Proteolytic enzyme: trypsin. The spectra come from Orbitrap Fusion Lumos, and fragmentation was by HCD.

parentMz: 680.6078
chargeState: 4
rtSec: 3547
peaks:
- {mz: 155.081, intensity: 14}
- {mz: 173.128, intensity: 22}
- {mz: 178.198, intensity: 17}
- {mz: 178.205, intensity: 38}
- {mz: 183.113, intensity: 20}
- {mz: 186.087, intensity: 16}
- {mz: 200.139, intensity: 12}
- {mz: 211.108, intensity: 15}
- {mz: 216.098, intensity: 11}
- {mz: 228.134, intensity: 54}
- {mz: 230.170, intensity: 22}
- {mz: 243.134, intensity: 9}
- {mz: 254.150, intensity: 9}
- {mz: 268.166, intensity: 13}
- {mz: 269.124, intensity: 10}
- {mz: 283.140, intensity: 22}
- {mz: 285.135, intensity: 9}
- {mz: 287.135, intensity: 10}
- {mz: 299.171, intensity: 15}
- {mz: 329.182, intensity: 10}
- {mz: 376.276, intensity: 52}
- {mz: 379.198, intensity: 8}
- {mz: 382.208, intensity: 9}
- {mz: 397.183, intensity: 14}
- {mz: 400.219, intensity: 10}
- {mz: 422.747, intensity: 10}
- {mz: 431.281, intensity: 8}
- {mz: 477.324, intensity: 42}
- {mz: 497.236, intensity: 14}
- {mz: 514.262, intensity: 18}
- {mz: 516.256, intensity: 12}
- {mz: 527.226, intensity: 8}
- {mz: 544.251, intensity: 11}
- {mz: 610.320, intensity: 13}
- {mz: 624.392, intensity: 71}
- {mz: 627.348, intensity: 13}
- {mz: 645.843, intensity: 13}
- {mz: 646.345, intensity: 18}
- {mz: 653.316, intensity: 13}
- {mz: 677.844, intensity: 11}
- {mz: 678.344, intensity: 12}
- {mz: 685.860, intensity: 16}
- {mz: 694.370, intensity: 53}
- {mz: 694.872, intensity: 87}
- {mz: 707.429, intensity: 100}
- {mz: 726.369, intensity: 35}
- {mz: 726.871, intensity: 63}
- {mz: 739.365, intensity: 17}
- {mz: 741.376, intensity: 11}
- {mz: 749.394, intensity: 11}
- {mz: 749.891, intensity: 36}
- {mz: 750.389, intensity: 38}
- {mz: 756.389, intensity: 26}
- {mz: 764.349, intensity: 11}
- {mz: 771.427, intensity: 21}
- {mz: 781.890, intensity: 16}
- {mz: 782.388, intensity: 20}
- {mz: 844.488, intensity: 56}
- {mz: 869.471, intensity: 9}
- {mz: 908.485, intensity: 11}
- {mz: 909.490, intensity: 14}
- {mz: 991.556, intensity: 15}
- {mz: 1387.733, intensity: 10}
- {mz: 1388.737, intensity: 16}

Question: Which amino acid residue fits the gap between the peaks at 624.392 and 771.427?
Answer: Here the gap is 147.035, a match for methionine (M) with oxidation with its residue mass of 147.035.

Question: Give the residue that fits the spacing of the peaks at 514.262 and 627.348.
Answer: Here the gap is 113.086, a match for leucine or isoleucine (L/I) with its residue mass of 113.084.

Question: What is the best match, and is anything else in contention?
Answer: LNATNIELATVQPGQNFHM[Oxidation]FTK[TMT6plex]
Est. probability: 99%
Close rivals: none found

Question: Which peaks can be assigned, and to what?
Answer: 200.139 (a2); 211.108 (b2-NH3); 228.134 (b2); 230.170 (cleaved tag); 269.124 (internal NAT-H2O); 283.140 (internal QPG); 287.135 (internal NAT); 299.171 (b3); 329.182 (internal TNI); 376.276 (y1); 382.208 (b4-H2O); 397.183 (internal PGQN); 400.219 (b4); 477.324 (y2); 497.236 (b5-NH3); 514.262 (b5); 544.251 (internal PGQNF); 610.320 (b6-NH3); 624.392 (y3); 627.348 (b6); 645.843 (y9-CH4SO(2+)); 646.345 (y9-CH4SO(2+) M+1); 677.844 (y9(2+)); 678.344 (y9(2+) M+1); 694.370 (y10-CH4SO(2+)); 694.872 (y10-CH4SO(2+) M+1); 707.429 (y4-CH4SO); 726.369 (y10(2+)); 739.365 (b7-NH3); 756.389 (b7); 771.427 (y4); 781.890 (y11-NH3(2+)); 782.388 (y11-NH3(2+) M+1); 844.488 (y5-CH4SO); 869.471 (b8); 908.485 (y5); 991.556 (y6-CH4SO); 1387.733 (y10-CH4SO); 1388.737 (y10-CH4SO M+1)

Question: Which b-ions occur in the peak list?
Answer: b2, b3, b4, b5, b6, b7 and b8.

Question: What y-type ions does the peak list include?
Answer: y1, y2, y3, y4, y5, y9 and y10.